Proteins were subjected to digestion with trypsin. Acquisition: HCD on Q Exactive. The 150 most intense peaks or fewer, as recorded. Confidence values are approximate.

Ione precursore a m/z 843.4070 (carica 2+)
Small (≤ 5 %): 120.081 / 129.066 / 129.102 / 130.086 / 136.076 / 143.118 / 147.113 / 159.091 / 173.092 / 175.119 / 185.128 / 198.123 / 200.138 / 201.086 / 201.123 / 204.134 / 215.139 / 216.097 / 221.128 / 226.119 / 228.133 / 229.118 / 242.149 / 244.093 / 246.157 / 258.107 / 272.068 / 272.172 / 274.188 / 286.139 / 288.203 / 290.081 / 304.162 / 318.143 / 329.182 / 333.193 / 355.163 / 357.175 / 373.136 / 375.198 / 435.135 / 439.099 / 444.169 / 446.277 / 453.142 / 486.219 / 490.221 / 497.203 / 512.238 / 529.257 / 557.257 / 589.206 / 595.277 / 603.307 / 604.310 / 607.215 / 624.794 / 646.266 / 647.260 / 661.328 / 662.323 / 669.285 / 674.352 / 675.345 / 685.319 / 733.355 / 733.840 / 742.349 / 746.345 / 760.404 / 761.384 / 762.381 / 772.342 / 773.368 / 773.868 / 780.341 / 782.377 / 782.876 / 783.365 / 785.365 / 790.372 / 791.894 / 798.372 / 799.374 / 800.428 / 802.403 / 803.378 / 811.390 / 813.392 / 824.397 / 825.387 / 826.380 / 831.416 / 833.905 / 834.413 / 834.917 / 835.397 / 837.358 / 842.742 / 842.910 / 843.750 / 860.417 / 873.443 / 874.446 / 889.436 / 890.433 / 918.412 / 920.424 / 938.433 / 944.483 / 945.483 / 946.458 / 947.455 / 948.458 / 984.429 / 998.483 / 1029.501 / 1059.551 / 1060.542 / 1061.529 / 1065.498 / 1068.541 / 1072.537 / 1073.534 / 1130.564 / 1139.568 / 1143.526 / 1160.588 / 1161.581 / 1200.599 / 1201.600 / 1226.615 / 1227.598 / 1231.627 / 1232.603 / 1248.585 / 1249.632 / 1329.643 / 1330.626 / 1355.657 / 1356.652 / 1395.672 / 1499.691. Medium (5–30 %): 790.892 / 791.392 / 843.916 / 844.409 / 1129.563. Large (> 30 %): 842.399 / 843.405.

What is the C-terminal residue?
Arginine, written R.

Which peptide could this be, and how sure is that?
LDGAEAGQAAQALDEAR 0.99

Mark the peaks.
- 843.41: parent++
- 1129.56: y11+
- 944.48: y9+
- 1200.60: y12+
- 175.12: y1+
- 873.44: y8+
- 1130.56: y11+ isotope
- 674.35: y6+
- 1201.60: y12+ isotope
- 834.92: parent-H2O++ isotope
- 802.40: y7+
- 1329.64: y13+
- 286.14: b3+
- 874.45: y8+ isotope
- 945.48: y9+ isotope
- 373.14: internal DGAE
- 246.16: y2+
- 1072.54: y10+
- 490.22: y4+
- 834.41: parent-H2O++
- 229.12: b2+
- 742.35: b8+
- 244.09: internal DGA
- 375.20: y3+
- 258.11: internal GAE
- 486.22: b5+
- 557.26: b6+
- 603.31: y5+
- 357.18: b4+
- 1073.53: y10+ isotope
- 201.12: a2+
- 785.37: y7-NH3+
- 329.18: a4+
- 1065.50: b12-H2O+
- 604.31: y5+ isotope

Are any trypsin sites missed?
None.

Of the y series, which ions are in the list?
y1, y2, y3, y4, y5, y6, y7, y8, y9, y10, y11, y12 and y13.